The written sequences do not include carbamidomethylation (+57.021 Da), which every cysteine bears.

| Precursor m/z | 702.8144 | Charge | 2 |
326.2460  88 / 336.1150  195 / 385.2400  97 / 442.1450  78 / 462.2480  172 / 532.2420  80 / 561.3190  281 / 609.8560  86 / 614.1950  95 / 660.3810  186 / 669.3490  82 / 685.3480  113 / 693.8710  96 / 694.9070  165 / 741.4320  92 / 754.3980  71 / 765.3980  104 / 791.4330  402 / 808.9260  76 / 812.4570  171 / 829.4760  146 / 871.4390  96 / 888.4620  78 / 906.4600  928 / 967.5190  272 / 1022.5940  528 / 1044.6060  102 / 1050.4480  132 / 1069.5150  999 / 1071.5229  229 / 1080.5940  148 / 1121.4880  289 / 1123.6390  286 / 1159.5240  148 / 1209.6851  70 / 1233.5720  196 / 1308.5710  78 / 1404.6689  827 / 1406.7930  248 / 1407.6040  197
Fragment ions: 462.2480: y_4, 561.3190: y_5 +V, 660.3810: y_6 +V, 791.4330: y_7 +M, 906.4600: y_8 +D, 1069.5150: y_9 +Y, 336.1150: b_3 +DGY, 614.1950: b_5 +YD, 888.4620: y_8-18
Candidate peptides: {"DGYYDMVVSDLK": 0.99}
PTMs: none
Calculated mass: 1403.6279 Da
Precursor mass error: -9.7 ppm
Matched intensity: 38%
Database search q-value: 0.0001
Protein match: GH16 domain-containing protein (PDIGIT_LOCUS15720, A0A9W4UXG4)
Protein positions: 365-376
Neutral mass: 1403.614 Da
Order not shown by the fragments: D1-Y3, S9-K12

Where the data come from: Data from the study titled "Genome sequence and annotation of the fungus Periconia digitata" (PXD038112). The sample analysed here came from Periconia digitata. Sample details: strain: Y3 (CNCM I-4278); material: mycelium. For digestion, trypsin was used. Instrument of acquisition: timsTOF Pro.